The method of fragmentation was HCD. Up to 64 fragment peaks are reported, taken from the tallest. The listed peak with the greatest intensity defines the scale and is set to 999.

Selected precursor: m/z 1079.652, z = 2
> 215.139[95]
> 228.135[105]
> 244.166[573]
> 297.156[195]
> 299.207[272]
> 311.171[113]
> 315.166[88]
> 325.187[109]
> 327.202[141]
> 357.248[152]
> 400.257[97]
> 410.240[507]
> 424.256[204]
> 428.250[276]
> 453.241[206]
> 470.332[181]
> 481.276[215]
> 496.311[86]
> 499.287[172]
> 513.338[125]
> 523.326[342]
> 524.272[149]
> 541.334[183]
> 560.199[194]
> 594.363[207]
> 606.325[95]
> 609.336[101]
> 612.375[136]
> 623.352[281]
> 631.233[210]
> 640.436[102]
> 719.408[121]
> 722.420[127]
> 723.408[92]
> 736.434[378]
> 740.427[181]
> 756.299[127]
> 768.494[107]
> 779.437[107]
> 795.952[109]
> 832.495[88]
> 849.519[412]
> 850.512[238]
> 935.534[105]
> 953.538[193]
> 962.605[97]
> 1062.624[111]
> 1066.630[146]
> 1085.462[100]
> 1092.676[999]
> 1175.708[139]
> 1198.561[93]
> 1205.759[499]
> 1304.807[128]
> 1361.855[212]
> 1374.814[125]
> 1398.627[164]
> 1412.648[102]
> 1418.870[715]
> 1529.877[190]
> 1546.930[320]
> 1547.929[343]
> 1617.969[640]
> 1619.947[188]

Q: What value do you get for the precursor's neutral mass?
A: The expression (m/z − 1.00728) × 2 evaluates to 2157.289 Da.

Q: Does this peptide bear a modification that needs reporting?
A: Yes, the following: acetylation on the N-terminus.

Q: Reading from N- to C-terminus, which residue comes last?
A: Lysine (K)

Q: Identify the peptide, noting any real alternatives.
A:
- [Acetyl]-GKVTIAQGGVLPNIQAVLLPK (very likely, 95%)

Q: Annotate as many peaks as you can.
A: 215.139 is TI internal; 228.135 is b2; 244.166 is y2; 299.207 is a3; 325.187 is LPN internal; 327.202 is b3; 357.248 is y3; 400.257 is a4; 410.240 is b4-H2O; 424.256 is VLPN internal; 428.250 is b4; 470.332 is y4; 513.338 is a5; 523.326 is b5-H2O; 541.334 is b5; 594.363 is b6-H2O; 612.375 is b6; 623.352 is PNIQAV internal; 640.436 is y6; 722.420 is b7-H2O; 723.408 is b7-NH3; 740.427 is b7; 768.494 is y7; 779.437 is b8-H2O; 935.534 is b10-H2O; 953.538 is b10; 1066.630 is b11; 1092.676 is y10; 1205.759 is y11; 1304.807 is y12; 1361.855 is y13; 1418.870 is y14; 1529.877 is y15-NH3; 1546.930 is y15; 1547.929 is y15 13C; 1617.969 is y16

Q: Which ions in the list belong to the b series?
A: b2, b3, b4, b5, b6, b7, b10 and b11.

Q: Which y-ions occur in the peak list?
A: y2, y3, y4, y6, y7, y10, y11, y12, y13, y14, y15 and y16.

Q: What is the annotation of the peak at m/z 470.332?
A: The identity of the m/z 470.332 peak is y4: the last 4 residues (LLPK), charge 1+.